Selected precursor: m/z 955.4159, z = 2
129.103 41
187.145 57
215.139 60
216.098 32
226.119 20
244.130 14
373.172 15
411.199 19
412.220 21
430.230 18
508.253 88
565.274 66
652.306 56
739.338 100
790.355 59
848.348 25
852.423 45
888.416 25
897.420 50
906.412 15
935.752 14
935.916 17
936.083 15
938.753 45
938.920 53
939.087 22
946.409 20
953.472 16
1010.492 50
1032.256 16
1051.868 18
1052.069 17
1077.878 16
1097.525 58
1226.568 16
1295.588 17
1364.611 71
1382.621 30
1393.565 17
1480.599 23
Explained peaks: 187.145 -> a2+; 215.139 -> b2+; 216.098 -> SQ internal; 411.199 -> y4+; 412.220 -> b4-H2O+; 430.230 -> b4+; 508.253 -> y5+; 565.274 -> y6+; 652.306 -> y7+; 739.338 -> y8+; 848.348 -> y17++; 852.423 -> y9+; 946.409 -> prec-H2O++; 953.472 -> y10+; 1010.492 -> y11+; 1097.525 -> y12+; 1226.568 -> y13+; 1295.588 -> y14-H3PO4+; 1382.621 -> y15-H3PO4+; 1393.565 -> y14+; 1480.599 -> y15+
Potential peptides:
1) TLSQSS[Phospho]ESGTLSSGPPGHT 0.85
2) TLSQS[Phospho]SESGTLSSGPPGHT 0.10
The doubt is over which residue is modified.
Modified residues: phosphorylation on S6
Elemental formula: C74H121N22O35P
Precursor error: +3.7 ppm
Share of listed intensity explained: 61%
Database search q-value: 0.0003
Source protein: Protein NDRG2 (NDRG2, Q9UN36)
Peptide ends: one end was not made by the enzyme
Order not fixed by the main ion series: T1-L2, S3-Q4, P16-T19

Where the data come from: Species: Homo sapiens. Sample details: material: brain tissue, entorhinal cortex; clinical group: Alzheimer's disease (Braak stage III-IV); extract: Fe(III)-IMAC phosphopeptide enrichment. The digestion used trypsin. Acquired on Q Exactive HF with HCD.